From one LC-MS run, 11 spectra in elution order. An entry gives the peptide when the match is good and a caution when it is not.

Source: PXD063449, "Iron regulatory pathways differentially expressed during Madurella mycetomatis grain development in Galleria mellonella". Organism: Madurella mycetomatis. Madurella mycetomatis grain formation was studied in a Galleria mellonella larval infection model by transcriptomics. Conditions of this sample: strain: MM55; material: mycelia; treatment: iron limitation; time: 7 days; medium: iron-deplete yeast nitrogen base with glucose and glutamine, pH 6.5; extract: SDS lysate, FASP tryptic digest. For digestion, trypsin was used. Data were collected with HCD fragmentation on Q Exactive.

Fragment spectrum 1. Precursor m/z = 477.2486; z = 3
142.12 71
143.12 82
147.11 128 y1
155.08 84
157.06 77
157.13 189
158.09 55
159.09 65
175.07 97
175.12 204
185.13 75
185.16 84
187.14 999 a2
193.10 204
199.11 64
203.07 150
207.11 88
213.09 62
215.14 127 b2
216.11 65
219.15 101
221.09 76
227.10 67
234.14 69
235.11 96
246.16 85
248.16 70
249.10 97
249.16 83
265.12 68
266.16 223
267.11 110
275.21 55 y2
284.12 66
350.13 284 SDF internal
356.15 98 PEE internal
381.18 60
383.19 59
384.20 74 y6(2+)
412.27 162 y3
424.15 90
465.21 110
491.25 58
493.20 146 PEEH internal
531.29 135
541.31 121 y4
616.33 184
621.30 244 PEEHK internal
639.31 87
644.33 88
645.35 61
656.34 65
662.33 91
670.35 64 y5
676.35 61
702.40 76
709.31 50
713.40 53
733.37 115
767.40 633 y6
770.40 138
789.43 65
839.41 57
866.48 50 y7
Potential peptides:
1) TLSDFVPEEHKK (prob. 0.99)
Modified residues: none; Molecular formula: C64H100N16O21; Matched intensity: 41%; Neutral mass: 1428.724 Da

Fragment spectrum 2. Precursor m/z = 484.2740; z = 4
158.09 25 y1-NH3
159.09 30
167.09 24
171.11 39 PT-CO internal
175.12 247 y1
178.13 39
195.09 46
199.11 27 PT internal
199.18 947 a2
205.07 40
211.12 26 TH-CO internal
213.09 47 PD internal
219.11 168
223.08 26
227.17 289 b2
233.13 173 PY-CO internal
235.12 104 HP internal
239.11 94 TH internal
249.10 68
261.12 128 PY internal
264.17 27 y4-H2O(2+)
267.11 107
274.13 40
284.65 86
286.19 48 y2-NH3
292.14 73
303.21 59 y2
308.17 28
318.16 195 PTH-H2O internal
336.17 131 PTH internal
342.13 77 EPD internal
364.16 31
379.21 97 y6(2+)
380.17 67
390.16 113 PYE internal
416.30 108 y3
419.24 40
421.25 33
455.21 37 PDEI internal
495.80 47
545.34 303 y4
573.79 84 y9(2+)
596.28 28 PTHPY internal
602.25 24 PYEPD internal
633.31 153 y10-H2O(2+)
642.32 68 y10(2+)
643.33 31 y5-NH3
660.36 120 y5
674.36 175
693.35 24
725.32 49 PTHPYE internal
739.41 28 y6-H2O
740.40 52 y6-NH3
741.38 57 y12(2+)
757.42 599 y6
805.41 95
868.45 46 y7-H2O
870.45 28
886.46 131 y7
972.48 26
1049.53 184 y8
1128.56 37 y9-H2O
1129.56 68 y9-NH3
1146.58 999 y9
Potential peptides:
1) LLIIPTHPYEPDEIKR (prob. 0.99)
Modified residues: none; Molecular formula: C90H144N22O25; Matched intensity: 82%; Neutral mass: 1933.067 Da

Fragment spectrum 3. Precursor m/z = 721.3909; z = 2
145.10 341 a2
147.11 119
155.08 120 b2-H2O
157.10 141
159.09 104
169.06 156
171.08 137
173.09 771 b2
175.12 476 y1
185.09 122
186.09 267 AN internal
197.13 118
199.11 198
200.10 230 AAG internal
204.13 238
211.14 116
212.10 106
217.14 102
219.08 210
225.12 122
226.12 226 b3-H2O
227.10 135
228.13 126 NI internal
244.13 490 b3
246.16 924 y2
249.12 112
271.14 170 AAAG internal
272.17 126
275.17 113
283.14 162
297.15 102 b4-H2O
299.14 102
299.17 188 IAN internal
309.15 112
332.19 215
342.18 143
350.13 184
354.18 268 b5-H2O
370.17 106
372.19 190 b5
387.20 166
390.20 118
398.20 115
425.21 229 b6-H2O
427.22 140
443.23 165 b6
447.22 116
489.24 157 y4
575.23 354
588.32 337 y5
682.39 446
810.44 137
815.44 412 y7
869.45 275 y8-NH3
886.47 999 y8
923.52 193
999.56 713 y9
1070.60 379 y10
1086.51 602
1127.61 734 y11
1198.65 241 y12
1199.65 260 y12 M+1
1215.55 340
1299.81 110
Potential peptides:
1) TAAAGAIANIVQDAR (prob. 0.99)
Modified residues: none; Molecular formula: C60H104N20O21; Matched intensity: 61%; Neutral mass: 1440.767 Da

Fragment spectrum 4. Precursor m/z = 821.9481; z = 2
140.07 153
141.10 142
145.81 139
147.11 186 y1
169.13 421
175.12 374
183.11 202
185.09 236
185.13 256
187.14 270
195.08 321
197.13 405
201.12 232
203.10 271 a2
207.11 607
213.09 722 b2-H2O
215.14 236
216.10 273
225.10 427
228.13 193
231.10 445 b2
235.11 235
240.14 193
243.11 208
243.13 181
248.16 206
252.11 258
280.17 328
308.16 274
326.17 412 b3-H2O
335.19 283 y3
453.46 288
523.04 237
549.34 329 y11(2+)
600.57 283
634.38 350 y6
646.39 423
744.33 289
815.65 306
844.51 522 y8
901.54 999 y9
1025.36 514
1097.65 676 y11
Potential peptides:
1) ETISDPVGPITVVTSK (prob. 0.90)
Modified residues: none; Molecular formula: C72H123N17O26; Matched intensity: 36%; Neutral mass: 1641.882 Da

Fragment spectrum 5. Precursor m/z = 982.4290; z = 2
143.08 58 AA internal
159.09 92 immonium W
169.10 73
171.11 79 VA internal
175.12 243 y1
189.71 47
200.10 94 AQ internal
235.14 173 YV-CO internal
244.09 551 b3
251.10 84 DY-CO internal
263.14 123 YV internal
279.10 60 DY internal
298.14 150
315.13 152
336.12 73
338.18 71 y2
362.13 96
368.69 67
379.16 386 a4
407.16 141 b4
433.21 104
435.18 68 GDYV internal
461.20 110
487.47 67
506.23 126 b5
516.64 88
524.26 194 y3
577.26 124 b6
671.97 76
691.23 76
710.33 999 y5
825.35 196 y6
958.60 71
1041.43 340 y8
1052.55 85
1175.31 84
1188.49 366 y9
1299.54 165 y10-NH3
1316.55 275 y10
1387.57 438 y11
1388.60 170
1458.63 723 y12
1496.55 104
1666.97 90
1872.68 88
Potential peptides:
1) AGDYVAAQFSEDGEWYR (prob. 0.99)
Modified residues: none; Molecular formula: C88H118N22O30; Matched intensity: 77%; Neutral mass: 1962.843 Da

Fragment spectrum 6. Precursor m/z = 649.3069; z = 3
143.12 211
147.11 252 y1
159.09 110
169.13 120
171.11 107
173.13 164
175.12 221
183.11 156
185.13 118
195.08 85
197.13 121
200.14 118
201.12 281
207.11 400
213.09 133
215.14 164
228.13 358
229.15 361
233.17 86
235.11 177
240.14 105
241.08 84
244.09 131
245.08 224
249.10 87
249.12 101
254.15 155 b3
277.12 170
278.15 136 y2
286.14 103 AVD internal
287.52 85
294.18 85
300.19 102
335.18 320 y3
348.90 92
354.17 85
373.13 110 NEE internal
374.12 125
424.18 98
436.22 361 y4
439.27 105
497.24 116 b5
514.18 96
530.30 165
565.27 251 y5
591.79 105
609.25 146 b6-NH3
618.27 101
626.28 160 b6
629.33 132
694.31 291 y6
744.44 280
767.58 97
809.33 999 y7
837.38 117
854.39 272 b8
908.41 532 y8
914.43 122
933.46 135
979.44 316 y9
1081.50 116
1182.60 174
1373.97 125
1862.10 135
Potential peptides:
1) GPVNEEVELAVDEETGMK (prob. 0.99)
Modified residues: none; Molecular formula: C81H132N20O33S; Matched intensity: 39%; Neutral mass: 1944.899 Da

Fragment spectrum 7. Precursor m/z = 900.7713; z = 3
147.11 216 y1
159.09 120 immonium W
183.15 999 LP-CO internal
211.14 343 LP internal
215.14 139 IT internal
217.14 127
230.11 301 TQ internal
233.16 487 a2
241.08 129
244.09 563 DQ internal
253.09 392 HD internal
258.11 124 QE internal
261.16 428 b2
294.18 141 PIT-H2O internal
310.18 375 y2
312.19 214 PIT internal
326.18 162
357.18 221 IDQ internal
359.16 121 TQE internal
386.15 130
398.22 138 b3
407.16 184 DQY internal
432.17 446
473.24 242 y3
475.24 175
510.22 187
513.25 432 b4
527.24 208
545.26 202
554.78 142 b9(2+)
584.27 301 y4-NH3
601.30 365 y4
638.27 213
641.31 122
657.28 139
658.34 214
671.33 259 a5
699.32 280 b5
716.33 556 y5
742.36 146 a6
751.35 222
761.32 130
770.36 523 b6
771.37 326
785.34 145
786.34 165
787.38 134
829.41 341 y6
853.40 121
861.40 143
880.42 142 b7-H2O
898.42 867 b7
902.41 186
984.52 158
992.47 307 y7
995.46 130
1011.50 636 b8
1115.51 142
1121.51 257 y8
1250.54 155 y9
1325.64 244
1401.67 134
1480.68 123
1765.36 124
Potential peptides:
1) LFHDWAQLPITQEEYIDQYYK (prob. 0.99)
Modified residues: none; Molecular formula: C128H178N28O37; Matched intensity: 69%; Neutral mass: 2699.292 Da

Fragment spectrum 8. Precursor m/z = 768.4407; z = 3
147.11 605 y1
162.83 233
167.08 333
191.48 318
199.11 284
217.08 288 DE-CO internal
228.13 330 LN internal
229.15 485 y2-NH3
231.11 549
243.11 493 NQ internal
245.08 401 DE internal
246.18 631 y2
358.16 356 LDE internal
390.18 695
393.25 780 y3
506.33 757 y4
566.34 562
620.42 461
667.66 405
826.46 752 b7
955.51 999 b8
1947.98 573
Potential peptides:
1) KLNELLDELQFNQVIIFVK (prob. 0.90)
Modified residues: none; Molecular formula: C108H175N25O30; Matched intensity: 61%; Neutral mass: 2302.300 Da

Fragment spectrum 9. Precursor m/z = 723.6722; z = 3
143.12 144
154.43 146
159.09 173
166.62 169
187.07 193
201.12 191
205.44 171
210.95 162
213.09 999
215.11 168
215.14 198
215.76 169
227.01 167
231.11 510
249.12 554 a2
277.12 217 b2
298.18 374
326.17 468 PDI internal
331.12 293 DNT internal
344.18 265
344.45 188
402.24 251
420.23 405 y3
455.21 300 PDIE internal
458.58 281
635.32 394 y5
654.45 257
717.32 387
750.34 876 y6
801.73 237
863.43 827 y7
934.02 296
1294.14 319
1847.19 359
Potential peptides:
1) EFPDIEFDAELLDNTC[Carbamidomethyl]LK (prob. 0.90)
Modified residues: carbamidomethylation on C16; Molecular formula: C96H145N21O34S; Matched intensity: 39%; Neutral mass: 2167.995 Da

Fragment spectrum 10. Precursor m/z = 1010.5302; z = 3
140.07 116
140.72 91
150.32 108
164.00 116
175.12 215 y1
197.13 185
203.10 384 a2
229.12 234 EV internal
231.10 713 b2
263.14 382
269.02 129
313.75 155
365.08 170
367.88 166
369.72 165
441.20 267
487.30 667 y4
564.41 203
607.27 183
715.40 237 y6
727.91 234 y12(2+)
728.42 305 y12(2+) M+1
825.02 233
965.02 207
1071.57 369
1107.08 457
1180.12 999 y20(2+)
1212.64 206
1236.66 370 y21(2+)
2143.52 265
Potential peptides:
1) TEVDLIFANVTEQDILLREDLDQLAR (prob. 0.90)
Modified residues: none; Molecular formula: C132H217N35O46; Matched intensity: 51%; Neutral mass: 3028.569 Da

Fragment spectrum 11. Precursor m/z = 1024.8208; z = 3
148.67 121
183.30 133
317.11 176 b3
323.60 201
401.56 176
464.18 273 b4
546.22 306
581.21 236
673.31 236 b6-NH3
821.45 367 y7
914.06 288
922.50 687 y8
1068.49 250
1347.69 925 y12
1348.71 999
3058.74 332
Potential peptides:
1) DSNFLLYEMLNAEGQPDNVTALAVYER (prob. 0.60)
Neutral mass: 3071.441 Da